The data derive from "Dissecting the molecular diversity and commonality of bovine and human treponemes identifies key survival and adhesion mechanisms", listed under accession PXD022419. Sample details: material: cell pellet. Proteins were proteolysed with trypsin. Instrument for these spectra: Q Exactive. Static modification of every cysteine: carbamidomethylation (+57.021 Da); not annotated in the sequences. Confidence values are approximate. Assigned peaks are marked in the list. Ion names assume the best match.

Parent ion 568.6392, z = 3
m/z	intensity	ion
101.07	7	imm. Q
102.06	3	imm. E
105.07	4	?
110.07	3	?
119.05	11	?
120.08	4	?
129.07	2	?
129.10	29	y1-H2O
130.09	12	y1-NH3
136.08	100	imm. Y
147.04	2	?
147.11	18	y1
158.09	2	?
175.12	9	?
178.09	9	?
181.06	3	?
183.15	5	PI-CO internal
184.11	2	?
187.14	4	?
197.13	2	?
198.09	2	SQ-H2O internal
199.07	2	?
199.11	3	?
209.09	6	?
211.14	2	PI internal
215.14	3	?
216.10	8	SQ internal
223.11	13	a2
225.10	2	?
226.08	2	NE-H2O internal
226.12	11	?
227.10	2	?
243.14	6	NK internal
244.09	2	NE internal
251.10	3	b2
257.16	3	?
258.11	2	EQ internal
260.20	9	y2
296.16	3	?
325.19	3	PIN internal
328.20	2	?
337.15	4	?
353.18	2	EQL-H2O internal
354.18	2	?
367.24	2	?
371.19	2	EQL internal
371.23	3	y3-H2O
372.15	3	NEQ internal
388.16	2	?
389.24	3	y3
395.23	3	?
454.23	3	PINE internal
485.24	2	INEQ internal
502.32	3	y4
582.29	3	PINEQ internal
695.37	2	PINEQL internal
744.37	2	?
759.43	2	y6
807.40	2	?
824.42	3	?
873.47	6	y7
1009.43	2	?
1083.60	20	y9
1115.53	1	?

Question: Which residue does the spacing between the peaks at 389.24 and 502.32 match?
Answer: The gap is 113.08, which matches leucine or isoleucine (L/I), residue mass 113.08.

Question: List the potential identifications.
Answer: YSQNKPINEQLEIK (99%)

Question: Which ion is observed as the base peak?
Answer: The peak at m/z 136.08 belongs to imm. Y, i.e. the immonium ion of tyrosine.

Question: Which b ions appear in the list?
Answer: b2.

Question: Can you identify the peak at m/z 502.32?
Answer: It is y4 at m/z 502.32: the last 4 residues (LEIK), charge 1+.